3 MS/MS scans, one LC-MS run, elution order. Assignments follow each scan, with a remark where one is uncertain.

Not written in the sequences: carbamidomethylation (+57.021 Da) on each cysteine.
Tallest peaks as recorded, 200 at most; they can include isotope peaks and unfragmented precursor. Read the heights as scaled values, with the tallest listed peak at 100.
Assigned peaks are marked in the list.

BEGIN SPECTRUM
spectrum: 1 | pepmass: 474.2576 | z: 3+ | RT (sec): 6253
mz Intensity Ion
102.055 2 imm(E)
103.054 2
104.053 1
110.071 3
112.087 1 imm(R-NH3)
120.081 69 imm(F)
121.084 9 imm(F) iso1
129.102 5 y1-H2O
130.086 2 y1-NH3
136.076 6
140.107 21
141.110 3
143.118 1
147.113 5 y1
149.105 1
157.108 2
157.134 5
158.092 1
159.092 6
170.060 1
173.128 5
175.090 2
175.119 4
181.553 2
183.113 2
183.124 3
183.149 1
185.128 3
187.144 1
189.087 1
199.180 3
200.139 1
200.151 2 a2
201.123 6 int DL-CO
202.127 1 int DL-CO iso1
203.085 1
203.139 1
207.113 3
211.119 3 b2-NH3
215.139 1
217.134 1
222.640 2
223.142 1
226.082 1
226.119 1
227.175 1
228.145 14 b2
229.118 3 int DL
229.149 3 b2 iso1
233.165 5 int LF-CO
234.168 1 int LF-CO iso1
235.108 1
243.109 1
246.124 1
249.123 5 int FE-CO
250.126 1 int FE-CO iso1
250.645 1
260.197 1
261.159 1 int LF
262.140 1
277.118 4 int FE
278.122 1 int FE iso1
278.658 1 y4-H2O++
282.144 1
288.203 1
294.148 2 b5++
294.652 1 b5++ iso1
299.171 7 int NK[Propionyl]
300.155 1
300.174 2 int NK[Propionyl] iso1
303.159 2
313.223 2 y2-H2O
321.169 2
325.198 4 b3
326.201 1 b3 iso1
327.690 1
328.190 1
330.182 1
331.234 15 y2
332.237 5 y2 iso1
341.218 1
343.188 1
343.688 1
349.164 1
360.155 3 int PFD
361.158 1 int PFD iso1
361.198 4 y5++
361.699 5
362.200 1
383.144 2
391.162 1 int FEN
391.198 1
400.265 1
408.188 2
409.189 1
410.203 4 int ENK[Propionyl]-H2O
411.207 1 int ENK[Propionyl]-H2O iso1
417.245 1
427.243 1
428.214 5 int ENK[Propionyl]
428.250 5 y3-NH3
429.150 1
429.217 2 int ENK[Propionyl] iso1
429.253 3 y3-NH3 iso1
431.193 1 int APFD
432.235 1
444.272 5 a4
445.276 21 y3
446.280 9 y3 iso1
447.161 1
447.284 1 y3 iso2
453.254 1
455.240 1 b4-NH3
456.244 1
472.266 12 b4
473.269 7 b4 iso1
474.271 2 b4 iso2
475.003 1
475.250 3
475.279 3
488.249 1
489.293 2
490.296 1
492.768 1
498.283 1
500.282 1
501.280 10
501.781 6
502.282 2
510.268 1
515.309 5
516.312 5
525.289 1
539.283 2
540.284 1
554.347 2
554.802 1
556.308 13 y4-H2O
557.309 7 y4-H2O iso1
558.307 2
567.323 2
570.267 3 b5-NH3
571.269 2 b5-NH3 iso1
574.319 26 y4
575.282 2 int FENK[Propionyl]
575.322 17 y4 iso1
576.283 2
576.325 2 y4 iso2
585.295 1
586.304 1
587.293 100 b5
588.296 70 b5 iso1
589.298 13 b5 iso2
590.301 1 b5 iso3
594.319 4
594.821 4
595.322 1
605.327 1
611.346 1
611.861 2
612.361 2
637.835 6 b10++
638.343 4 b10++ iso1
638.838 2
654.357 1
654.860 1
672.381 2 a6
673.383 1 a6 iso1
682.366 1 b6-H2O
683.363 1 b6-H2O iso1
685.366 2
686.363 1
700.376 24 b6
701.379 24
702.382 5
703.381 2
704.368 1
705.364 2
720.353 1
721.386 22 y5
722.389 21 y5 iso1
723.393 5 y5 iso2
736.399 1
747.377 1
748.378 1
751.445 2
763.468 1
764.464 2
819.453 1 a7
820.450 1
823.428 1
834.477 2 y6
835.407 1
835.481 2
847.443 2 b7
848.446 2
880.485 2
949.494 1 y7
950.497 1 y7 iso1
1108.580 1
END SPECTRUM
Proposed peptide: RAPFDLFENK[Propionyl]K - 90%
Theoretical neutral mass: 1419.7510 Da

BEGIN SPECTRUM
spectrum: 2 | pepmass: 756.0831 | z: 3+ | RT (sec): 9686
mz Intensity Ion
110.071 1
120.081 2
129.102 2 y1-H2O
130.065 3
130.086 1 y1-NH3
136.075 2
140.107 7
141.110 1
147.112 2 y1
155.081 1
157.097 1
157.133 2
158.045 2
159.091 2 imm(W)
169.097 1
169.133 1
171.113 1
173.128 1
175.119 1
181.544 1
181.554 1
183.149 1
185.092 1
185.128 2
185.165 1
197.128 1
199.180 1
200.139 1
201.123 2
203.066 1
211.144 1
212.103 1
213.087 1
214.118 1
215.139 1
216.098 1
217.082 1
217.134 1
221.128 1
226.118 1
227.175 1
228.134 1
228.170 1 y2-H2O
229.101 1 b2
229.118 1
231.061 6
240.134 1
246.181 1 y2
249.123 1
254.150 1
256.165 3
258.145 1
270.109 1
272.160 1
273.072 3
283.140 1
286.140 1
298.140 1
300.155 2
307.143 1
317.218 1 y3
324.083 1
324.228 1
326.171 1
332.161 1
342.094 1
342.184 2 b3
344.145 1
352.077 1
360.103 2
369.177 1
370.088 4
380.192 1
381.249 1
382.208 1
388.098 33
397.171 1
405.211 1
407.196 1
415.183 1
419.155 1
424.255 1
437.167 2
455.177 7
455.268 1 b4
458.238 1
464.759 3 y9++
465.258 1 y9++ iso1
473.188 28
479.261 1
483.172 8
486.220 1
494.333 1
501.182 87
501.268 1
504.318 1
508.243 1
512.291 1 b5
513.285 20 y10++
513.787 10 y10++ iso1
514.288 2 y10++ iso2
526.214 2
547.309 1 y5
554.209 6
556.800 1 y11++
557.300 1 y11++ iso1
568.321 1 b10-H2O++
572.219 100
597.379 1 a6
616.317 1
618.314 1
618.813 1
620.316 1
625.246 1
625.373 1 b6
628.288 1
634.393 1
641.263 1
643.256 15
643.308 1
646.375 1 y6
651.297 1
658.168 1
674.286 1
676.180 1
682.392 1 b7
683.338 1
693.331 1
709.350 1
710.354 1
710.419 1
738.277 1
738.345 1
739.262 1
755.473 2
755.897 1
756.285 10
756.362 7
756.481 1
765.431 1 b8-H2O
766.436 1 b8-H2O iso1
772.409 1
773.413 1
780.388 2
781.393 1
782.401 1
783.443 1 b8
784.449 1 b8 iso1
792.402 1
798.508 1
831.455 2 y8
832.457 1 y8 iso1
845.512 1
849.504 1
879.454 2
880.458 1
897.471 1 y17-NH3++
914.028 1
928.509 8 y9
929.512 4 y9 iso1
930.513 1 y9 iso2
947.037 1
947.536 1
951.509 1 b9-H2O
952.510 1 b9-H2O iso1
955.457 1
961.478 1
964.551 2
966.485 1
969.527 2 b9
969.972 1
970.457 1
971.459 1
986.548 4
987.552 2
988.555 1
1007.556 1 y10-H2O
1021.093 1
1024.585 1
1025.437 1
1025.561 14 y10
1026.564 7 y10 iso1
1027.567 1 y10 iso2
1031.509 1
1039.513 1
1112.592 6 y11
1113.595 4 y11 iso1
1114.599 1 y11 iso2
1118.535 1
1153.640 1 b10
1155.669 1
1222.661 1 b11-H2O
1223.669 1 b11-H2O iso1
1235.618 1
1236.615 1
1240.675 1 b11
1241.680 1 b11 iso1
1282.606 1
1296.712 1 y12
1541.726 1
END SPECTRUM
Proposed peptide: MPILGLGTWK[Propionyl]SPPGQVTEAVK selected as M+1 - 90%
Theoretical neutral mass: 2264.2239 Da

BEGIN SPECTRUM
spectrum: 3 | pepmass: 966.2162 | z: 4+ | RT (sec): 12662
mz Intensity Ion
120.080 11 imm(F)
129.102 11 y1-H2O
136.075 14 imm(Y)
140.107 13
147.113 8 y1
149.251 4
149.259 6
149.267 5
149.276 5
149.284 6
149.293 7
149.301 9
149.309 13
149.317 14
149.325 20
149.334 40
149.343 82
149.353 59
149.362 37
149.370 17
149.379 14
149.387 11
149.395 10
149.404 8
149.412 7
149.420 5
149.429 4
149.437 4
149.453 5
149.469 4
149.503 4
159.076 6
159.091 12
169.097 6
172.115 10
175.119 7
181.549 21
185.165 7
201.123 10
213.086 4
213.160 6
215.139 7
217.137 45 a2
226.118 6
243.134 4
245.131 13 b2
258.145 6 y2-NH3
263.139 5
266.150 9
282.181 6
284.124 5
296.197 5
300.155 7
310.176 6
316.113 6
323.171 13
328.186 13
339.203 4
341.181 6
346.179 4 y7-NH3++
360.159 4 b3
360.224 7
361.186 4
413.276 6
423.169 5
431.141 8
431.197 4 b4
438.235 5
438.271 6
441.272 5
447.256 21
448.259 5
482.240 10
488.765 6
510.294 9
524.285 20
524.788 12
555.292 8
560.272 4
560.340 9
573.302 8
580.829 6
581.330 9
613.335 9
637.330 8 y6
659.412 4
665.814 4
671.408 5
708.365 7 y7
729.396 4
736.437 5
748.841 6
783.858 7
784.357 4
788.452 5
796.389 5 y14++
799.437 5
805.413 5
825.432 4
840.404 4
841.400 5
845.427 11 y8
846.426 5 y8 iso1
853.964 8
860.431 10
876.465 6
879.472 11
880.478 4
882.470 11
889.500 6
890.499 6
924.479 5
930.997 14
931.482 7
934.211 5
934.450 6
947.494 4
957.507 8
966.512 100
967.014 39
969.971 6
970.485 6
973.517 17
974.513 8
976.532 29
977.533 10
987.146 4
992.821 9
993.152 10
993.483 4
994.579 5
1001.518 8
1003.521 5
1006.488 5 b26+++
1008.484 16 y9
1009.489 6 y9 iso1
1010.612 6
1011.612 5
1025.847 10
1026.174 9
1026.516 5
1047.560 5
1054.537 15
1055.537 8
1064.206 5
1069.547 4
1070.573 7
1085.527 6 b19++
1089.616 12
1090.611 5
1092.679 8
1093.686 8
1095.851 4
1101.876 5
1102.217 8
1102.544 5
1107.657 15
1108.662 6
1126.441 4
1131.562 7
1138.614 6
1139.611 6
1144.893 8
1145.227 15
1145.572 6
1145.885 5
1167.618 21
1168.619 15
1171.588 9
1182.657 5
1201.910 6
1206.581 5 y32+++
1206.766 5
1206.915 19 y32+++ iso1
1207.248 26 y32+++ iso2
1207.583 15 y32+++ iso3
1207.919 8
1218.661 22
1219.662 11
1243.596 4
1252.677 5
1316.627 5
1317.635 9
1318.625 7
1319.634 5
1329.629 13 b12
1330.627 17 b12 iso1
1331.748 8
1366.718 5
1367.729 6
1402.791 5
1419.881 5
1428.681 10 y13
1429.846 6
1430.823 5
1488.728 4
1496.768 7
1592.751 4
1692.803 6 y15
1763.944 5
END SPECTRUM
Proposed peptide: MLDAEDIVNTARPDEK[Propionyl]AIMTYVSSFYHAFSGAQK - 30%

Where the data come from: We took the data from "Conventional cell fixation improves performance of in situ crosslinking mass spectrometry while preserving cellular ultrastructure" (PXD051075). Organisms in this study: Escherichia coli and Homo sapiens. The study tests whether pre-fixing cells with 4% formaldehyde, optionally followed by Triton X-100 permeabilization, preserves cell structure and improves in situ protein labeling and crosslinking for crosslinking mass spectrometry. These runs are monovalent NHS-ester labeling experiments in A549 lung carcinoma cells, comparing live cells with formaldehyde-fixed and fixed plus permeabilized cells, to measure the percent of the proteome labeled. Live, formaldehyde-fixed or fixed+permeabilized A549 cells labeled with 1 mM NHS ester for 30 min, Tris-quenched, formaldehyde reversed by boiling, SP3 cleanup, trypsin digest, C18 ZipTip; nanoLC C18 50 cm, Orbitrap Eclipse DDA stepped HCD. The sample: strain: A549; material: cells; treatment: no fixation; dose: 1 mM labeling reagent; time: 30 min labeling; medium: Ham's F-12K with 10% FBS. The protease used was trypsin. Instrument and fragmentation method: Orbitrap Eclipse, HCD.